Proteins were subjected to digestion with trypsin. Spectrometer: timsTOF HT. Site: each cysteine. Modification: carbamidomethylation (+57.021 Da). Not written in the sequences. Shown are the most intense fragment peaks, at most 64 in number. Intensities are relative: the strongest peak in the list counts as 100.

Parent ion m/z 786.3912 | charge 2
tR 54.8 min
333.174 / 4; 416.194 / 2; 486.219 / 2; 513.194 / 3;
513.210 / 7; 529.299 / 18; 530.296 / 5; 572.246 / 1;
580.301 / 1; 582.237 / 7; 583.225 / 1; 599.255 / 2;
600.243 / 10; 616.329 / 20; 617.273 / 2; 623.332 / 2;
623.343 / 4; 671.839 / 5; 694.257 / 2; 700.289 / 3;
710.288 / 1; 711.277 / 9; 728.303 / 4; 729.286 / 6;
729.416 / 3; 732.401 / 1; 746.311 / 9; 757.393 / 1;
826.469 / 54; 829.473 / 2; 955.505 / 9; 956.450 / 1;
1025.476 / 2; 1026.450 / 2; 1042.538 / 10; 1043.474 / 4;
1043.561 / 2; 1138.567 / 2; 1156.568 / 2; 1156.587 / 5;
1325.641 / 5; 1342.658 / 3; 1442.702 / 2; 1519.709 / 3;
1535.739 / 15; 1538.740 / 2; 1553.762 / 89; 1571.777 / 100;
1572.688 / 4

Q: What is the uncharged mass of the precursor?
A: Computed: 1570.768 Da. Method: (m/z − 1.00728) × 2.

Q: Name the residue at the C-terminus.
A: Lysine (K)

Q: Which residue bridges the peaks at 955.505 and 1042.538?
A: Difference 87.033, in line with serine (S) (residue mass 87.032).

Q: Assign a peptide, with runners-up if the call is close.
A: QTWNSEPLSPVEGK
How sure: 0.99

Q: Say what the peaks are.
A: y3 333.17; y5 529.30; y6 616.33; y7 729.42; y8 826.47; y9 955.51; y10 1042.54; y11 1156.59; y12 1342.66; y12++ 671.84; b3 416.19; b5 617.27; b6 746.31; b8 956.45; b9 1043.47; y11-H2O 1138.57; y12-NH3 1325.64; b4-NH3 513.21; b5-H2O 599.26; b5-NH3 600.24; b6-H2O 728.30; b6-NH3 729.29; b9-H2O 1025.48; b9-NH3 1026.45; parent 1571.78; int. PLSPVE 623.34

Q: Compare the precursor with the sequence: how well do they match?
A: The calculated value is m/z 786.3886, and the resulting error is +3.2 ppm.

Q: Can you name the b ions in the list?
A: b3, b5, b6, b8 and b9.

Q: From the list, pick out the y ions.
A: y3, y5, y6, y7, y8, y9, y10, y11 and y12.

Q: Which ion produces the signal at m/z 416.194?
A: That's b3 at m/z 416.194, in other words the first 3 residues (QTW), charge 1+.